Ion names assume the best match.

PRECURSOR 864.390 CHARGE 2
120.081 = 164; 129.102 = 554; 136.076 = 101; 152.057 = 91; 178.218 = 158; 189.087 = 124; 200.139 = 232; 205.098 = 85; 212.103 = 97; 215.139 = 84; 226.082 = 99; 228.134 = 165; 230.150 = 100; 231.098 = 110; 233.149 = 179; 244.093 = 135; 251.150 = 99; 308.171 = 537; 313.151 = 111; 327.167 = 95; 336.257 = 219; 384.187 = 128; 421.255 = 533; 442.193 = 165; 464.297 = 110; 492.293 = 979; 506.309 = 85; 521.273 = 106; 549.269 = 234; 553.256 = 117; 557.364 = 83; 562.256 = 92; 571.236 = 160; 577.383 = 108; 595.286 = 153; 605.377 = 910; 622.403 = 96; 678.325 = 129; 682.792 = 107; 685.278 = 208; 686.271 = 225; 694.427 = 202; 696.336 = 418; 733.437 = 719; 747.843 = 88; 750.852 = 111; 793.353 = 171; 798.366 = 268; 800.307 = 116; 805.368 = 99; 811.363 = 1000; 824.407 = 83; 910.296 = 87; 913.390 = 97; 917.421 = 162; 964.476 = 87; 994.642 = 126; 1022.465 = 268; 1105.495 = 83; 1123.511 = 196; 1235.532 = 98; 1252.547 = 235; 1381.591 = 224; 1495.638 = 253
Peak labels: 811.363 [b7], 696.336 [b6], 798.366 [y14-NH3 2+], 1022.465 [b9], 1495.638 [b13], 1252.547 [b11], 549.269 [b5], 1381.591 [b12], 685.278 [int PNTEEN], 1123.511 [b10], 233.149 [y2], 793.353 [b7-H2O], 442.193 [int PNTE], 120.081 [immonium F], 917.421 [y8], 571.236 [int PNTEE], 678.325 [b6-H2O], 384.187 [b4-H2O], 189.087 [a2], 553.256 [b10-H2O 2+], 313.151 [int PNT], 682.792 [b12-NH3 2+], 521.273 [a5], 1235.532 [b11-NH3], 327.167 [b3-H2O], 562.256 [b10 2+], 747.843 [y13-NH3 2+], 215.139 [y2-H2O], 1105.495 [b10-H2O]
Likeliest peptide: DTKGFFDPNTEENLT - confident
Mods: none; Chemical formula: C75H110N18O29; Bonds covered: 8 of 14; Stretches of unproven order: D1-F5, P8-N9, L14-T15

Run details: The sample derives from Homo sapiens. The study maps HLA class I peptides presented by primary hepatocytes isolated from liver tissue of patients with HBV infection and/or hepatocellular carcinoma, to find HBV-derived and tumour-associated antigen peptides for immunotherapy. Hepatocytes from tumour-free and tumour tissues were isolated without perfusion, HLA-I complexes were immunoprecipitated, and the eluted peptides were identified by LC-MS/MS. The workflow contained no protease digestion step. Acquired on Orbitrap Fusion Lumos with HCD.